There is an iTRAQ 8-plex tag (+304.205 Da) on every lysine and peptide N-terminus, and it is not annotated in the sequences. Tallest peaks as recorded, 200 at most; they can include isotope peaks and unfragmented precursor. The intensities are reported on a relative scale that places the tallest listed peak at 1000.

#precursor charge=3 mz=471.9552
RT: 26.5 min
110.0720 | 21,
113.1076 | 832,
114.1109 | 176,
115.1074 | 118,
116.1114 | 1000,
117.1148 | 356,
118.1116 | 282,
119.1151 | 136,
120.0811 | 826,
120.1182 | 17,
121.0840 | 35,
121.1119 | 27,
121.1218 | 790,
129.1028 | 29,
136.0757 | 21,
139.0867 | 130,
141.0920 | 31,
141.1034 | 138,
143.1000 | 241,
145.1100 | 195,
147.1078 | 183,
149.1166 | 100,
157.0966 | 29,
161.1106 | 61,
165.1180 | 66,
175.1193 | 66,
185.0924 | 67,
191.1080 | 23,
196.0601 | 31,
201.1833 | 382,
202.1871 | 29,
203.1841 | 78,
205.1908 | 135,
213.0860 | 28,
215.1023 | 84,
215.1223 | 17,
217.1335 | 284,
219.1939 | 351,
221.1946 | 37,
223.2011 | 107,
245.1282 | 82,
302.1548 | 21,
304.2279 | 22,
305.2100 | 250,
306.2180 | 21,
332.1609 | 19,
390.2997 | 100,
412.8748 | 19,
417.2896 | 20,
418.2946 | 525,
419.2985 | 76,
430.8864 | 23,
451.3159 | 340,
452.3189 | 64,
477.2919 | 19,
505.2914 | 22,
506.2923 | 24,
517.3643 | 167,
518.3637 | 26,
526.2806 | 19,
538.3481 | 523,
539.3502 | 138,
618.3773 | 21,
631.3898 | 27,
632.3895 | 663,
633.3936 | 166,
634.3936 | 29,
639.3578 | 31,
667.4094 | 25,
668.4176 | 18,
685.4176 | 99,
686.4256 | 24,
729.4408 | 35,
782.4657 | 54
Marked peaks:
reporter: 113.1076
reporter: 114.1109
reporter: 115.1074
reporter: 116.1114
reporter: 117.1148
reporter: 118.1116
reporter: 119.1151
reporter: 120.1182
reporter: 121.1119
reporter: 121.1218
internal DP-CO: 185.0924
internal DP: 213.0860
internal VD: 215.1023
internal PF-CO: 217.1335
internal PF: 245.1282
cleaved tag: 305.2100
internal PFS: 332.1609
a1: 390.2997
b1: 418.2946
b1 isotope: 419.2985
y1: 451.3159
y1 isotope: 452.3189
b2: 517.3643
b2 isotope: 518.3637
y2: 538.3481
y2 isotope: 539.3502
b3: 632.3895
b3 isotope: 633.3936
b3 2nd isotope: 634.3936
y3-H2O: 667.4094
y3-H2O isotope: 668.4176
y3: 685.4176
y3 isotope: 686.4256
b4: 729.4408
y4: 782.4657
Potential peptides:
1) IVDPFSK (confident)
Modified residues: only the fixed ones
Chemical formula: C52[13C]14H108N14[15N]2O17
Matched intensity: 68%
Protein match: Small ribosomal subunit protein eS1 (RPS3A, A0A3Q1GNX5)
Location: 21-27
Observed mass: 1412.844 Da
Order not fixed by the main ion series: none

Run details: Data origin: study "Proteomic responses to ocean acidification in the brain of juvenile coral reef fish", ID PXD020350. The specimen is from Acanthochromis polyacanthus. Recorded for this sample: material: whole brain; time: juvenile, 5 weeks old; extract: protein, tryptic peptides, SCX fractionated; mixed channels: control and elevated CO2 (short-term, long-term, inter-generational) for sensitive and tolerant parental phenotypes. Enzyme used for proteolysis: trypsin. Spectra from Q Exactive HF.